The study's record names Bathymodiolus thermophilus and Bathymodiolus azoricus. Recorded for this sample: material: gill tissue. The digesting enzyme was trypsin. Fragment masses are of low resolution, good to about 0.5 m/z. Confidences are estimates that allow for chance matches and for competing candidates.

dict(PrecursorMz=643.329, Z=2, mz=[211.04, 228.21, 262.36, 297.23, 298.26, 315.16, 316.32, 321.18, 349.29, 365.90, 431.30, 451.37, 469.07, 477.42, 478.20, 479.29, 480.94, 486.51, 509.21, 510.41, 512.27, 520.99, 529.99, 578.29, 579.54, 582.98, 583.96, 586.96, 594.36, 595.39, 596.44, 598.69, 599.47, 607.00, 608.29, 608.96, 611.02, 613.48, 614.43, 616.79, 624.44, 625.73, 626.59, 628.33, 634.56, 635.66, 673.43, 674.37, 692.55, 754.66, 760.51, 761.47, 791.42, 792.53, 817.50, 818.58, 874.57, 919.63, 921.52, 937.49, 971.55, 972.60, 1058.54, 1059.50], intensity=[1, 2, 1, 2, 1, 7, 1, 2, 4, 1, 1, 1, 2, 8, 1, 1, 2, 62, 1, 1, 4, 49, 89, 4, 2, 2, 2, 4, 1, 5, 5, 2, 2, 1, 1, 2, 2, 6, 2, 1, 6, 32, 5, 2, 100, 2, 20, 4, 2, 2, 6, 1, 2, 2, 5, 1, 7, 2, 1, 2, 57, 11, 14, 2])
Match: INSPGGSPVQSSR 85% or LNSPGGSPVQSSR 10%
Modifications: none | Chemical formula: C52H88N18O20 | Bond coverage: 9 of 12 | Measured neutral mass: 1284.643 Da
What each peak is, assuming the first: 228.21 is b2 | 297.23 is b3-H2O | 315.16 is b3 | 349.29 is y3 | 477.42 is y4 | 486.51 is y10^2 | 520.99 is y11-H2O^2 | 529.99 is y11^2 | 586.96 is y12^2 | 595.39 is b7-H2O | 596.44 is b7-NH3 | 613.48 is b7 | 614.43 is b7 13C | 634.56 is prec-H2O^2 | 673.43 is y6 | 674.37 is y6 13C | 760.51 is y7 | 761.47 is y7 13C | 791.42 is b9-H2O | 817.50 is y8 | 818.58 is y8 13C | 874.57 is y9 | 937.49 is b10 | 971.55 is y10 | 972.60 is y10 13C | 1058.54 is y11 | 1059.50 is y11 13C